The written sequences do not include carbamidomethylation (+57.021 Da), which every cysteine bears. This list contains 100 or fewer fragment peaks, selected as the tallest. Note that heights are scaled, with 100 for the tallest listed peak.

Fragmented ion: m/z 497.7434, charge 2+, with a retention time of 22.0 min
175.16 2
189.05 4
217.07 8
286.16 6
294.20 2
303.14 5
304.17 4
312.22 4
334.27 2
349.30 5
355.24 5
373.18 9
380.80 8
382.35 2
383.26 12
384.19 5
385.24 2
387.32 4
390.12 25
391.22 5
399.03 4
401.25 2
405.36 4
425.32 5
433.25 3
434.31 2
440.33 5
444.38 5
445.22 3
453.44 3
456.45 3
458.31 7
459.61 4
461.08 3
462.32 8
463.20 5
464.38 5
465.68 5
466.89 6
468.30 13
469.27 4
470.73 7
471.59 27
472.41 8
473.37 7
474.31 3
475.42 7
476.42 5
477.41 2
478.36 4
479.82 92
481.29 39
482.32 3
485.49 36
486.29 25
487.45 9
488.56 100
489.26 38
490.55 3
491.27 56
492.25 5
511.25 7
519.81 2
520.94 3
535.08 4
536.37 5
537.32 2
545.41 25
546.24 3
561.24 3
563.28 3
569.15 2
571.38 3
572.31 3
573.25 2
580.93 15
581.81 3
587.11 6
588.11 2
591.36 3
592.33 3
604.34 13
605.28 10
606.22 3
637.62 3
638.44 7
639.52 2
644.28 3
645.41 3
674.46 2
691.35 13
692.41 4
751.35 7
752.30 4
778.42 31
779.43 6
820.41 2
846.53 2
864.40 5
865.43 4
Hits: {"DTSSITSQR": "99%"}
Modified residues: none
Precursor error: -0.5 ppm
Matched intensity: 32%
Bonds covered: 7 of 8
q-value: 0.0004
Observed mass: 993.472 Da
Residues whose order the peaks leave open: D1-T2
Fragment matches:
y(1): 175.16
y(2): 303.14
y(3): 390.12
y(4): 491.27
y(5): 604.34
y(6): 691.35
y(7): 778.42
b(2): 217.07
b(6): 605.28
b(8): 820.41
a(2): 189.05
b(4)-H2O or y(3)-NH3: 373.18
p-H2O(2+): 488.56
y(4) M+1: 492.25
b(6) M+1: 606.22
y(7) M+1: 779.43

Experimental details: Sample origin: Magallana gigas. The protein sample was treated with trypsin for digestion. Precursor fragmentation: CID. Fragment m/z values are accurate only to about 0.5.